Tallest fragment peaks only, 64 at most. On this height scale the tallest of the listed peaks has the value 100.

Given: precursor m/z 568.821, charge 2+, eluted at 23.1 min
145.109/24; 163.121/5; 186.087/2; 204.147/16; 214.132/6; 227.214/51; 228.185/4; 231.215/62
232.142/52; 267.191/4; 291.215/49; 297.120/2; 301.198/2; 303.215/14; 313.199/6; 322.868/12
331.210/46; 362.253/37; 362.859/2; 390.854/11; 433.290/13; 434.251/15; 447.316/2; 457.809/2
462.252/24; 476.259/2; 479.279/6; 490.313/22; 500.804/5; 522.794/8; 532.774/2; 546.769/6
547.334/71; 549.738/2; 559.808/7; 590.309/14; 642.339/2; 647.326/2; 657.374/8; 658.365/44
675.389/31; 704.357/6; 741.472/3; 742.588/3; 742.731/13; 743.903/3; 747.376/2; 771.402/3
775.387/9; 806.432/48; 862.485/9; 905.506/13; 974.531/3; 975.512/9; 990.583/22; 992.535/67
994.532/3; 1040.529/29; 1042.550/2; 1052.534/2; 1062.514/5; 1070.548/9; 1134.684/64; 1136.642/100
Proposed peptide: [iTRAQ4plex]-SVMQGGAAK[iTRAQ4plex] (0.99)
PTMs: an iTRAQ 4-plex tag on the N-terminus and an iTRAQ 4-plex tag on K9
Molecular formula: C42[13C]6H85N13[15N]2O14S
Backbone bonds with an ion: 8 of 8
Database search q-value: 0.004
Measured neutral mass: 1135.627 Da
Residues whose order the peaks leave open: none
Interpreted peaks:
y1 +K[iTRAQ4plex]	291.215
y2 +A	362.253
y3 +A	433.290
y4 +G	490.313
y5 +G	547.334
y6 +Q	675.389
y7 +M	806.432
y8 +V	905.506
b1 +[iTRAQ4plex]-S	232.142
b2 +V	331.210
b3 +M	462.252
b4 +Q	590.309
b5 +G	647.326
b6 +G	704.357
b7 +A	775.387
y6-NH3	658.365
b2-H2O	313.199
a1	204.147
a2	303.215
a3	434.251
precursor	1136.642
int QG	186.087
cleaved tag	145.109

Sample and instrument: Sample source (organism): Neisseria gonorrhoeae. Conditions of this sample: material: cells; medium: GC agar; time: 20 h growth; extract: whole-cell lysate, tryptic peptides; itraq channels: reference strain ATCC 49226 (114) and three cephalosporin-resistant clinical isolates (115, 116, 117). The protein sample was treated with trypsin for digestion. Mass spectrometer used: Q Exactive.